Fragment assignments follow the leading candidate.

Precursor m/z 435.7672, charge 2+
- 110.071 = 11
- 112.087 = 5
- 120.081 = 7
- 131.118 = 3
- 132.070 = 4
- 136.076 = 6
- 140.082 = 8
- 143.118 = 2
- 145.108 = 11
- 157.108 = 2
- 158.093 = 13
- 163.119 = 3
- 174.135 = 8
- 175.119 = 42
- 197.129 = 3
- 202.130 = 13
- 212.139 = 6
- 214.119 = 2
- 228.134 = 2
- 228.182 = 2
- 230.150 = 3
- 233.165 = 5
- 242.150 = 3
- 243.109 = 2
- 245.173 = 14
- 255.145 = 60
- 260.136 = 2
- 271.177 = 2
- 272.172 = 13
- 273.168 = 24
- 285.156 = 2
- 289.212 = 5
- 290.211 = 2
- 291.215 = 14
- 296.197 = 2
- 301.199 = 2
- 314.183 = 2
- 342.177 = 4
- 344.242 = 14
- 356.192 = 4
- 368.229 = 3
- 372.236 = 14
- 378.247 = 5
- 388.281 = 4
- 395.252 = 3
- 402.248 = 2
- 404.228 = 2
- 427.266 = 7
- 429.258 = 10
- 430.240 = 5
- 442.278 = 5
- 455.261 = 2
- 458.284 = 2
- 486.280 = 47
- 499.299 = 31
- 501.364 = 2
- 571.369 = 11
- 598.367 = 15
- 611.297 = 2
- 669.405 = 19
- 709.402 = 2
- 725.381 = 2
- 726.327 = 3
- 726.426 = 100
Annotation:
175.119	y1 +R
272.172	y2 +P
442.278	y4 +GL
499.299	y5 +G
598.367	y6 +V
669.405	y7 +A
202.130	b1 +[iTRAQ4plex]-G
273.168	b2 +A
372.236	b3 +V
429.258	b4 +G
486.280	b5 +G
157.108	y1-H2O
158.093	y1-NH3
255.145	y2-NH3
368.229	y3-NH3
174.135	a1
245.173	a2
344.242	a3
458.284	a5
214.119	int. VGG
228.134	int. AVG
285.156	int. AVGG
112.087	immonium R-NH3
145.108	tag ion
Best candidate: [iTRAQ4plex]-GAVGGLPR
Reliability: 99%
Other possibilities: none
Molecular formula: C35[13C]3H67N12[15N]O10 | Calculated mass: 869.5205 Da | Precursor error: -0.7 ppm | Matched intensity: 59% | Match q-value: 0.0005 | From protein: Solute carrier family 25 member 35 (Slc25a35, Q5SWT3) | Position in protein: 168-175 | Order not fixed by the main ion series: none

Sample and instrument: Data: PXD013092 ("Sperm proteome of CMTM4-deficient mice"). The biological material was derived from Mus musculus. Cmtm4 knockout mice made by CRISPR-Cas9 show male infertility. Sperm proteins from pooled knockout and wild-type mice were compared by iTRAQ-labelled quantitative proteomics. The sample: material: sperm; itraq mix: Cmtm4 knockout and wild type. The digestion used trypsin. Spectrometer: Q Exactive.